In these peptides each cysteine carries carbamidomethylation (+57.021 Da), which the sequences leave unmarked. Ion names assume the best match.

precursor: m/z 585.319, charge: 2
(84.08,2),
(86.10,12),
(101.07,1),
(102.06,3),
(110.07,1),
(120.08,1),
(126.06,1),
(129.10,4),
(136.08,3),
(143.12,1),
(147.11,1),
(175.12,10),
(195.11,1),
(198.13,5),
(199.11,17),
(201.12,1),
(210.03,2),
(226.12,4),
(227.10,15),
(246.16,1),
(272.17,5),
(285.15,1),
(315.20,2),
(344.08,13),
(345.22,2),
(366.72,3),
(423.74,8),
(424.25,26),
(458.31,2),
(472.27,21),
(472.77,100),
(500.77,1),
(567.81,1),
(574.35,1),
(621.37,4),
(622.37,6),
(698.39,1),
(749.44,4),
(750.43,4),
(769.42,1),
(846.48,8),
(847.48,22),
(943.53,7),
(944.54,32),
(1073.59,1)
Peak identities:
- imm. L/I, 86.10
- imm. Q, 101.07
- imm. E, 102.06
- imm. Y, 136.08
- y1+, 175.12
- a2+, 199.11
- b2+, 227.10
- y2+, 246.16
- y3+, 345.22
- y7++, 423.74
- y4+, 458.31
- y8++, 472.27
- y5+, 621.37
- int(PPQYLV), 698.39
- y6+, 749.44
- y7+, 846.48
- y8+, 943.53
Proposed sequence: PEPPQYLVAR (99%)
Modifications: none
Chemical formula: C54H84N14O15
Bonds covered: 8 of 9
Observed mass: 1168.623 Da
Order taken from the database: P1-E2

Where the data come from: Sampled organism(s): Amycolatopsis mediterranei S699. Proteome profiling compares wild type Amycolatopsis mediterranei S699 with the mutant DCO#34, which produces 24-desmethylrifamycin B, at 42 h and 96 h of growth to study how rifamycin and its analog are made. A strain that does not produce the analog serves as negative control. Digestion of the proteins employed trypsin. The measurements were made on Q Exactive.